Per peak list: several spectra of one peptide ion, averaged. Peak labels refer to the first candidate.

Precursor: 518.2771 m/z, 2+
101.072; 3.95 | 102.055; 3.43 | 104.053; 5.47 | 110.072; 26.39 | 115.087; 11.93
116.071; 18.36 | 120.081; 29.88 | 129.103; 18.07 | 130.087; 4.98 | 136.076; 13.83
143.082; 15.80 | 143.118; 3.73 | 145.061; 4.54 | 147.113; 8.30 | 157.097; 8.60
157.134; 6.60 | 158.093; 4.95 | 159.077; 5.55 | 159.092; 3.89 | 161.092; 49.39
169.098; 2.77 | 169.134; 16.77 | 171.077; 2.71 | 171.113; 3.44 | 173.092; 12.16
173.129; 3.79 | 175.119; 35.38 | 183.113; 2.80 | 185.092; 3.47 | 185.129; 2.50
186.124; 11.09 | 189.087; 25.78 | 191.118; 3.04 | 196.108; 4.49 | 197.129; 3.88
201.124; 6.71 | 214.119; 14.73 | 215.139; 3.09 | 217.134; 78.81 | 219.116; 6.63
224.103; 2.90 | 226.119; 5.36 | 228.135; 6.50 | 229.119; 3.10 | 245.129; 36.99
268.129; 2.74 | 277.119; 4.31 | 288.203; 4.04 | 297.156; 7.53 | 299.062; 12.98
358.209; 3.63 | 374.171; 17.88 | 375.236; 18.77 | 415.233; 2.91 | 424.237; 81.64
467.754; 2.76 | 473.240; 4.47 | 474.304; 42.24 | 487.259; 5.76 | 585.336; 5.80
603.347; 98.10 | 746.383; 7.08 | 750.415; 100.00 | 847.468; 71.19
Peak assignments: 175.119 -> y1+ +R | 288.203 -> y2+ +I | 375.236 -> y3+ +S | 474.304 -> y4+ +V | 603.347 -> y5+ +E | 750.415 -> y6+ +F | 847.468 -> y7+ +P | 424.237 -> y7++ | 467.754 -> y8++ +S | 189.087 -> b2+ +TS | 158.093 -> y1-NH3+ | 358.209 -> y3-NH3+ | 585.336 -> y5-H2O+ | 415.233 -> y7-H2O++ | 171.077 -> b2-H2O+ | 268.129 -> b3-H2O+ | 161.092 -> a2+ | 157.097 -> SP-CO internal | 173.129 -> SI-CO internal | 183.113 -> SI-H2O internal | 185.092 -> SP internal | 201.124 -> SI internal | 217.134 -> PF-CO internal | 229.119 -> EV internal | 245.129 -> PF internal | 277.119 -> FE internal | 374.171 -> PFE internal | 473.240 -> PFEV internal | 102.055 -> imm(E) | 120.081 -> imm(F)
Call: TSPFEVSIR 99%
PTMs: none | Molecular formula: C46H74N12O15 | Matched intensity: 73% | Backbone bonds with an ion: 8 of 8 | Order not shown by the fragments: none

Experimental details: Origin (species): Escherichia coli. Acquired with HCD fragmentation.